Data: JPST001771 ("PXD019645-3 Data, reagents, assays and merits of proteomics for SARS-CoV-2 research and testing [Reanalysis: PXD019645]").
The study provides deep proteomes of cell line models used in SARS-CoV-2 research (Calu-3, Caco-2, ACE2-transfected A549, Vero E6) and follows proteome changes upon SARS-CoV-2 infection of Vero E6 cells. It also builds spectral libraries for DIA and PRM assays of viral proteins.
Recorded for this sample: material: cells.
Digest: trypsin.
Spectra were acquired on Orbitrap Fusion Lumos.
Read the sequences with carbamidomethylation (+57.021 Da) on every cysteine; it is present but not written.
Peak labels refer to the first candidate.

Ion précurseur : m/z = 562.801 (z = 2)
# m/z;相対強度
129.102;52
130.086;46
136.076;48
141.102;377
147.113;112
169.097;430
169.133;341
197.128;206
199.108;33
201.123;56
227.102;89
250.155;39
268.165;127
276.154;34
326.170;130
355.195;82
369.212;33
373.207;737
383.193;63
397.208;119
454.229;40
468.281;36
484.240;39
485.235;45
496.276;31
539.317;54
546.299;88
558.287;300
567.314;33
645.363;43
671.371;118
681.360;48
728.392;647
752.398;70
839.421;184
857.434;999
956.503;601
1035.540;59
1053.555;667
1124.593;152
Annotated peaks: 147.113 -> y1 +K, 276.154 -> y2 +E, 373.207 -> y3 +P, 558.287 -> y5 +GQ, 671.371 -> y6 +I, 728.392 -> y7 +G, 857.434 -> y8 +E, 956.503 -> y9 +V, 1053.555 -> y10 +P, 169.097 -> b2 +AP, 268.165 -> b3 +V, 397.208 -> b4 +E, 454.229 -> b5 +G, 567.314 -> b6 +I, 752.398 -> b8 +GQ, 129.102 -> y1-H2O, 130.086 -> y1-NH3, 355.195 -> y3-H2O, 484.240 -> y4-NH3, 839.421 -> y8-H2O, 1035.540 -> y10-H2O, 250.155 -> b3-H2O, 141.102 -> a2, 369.212 -> a4, 539.317 -> a6, 1124.593 -> p, 169.133 -> internal PV-CO, 197.128 -> internal PV, 199.108 -> internal PE-CO, 227.102 -> internal PE, 326.170 -> internal PVE, 383.193 -> internal PVEG, 496.276 -> internal PVEGI
Ranked matches:
1. APVEGIGQPEK: 99%
Share of listed intensity explained: 95% | Cleavages seen: 9 of 10 | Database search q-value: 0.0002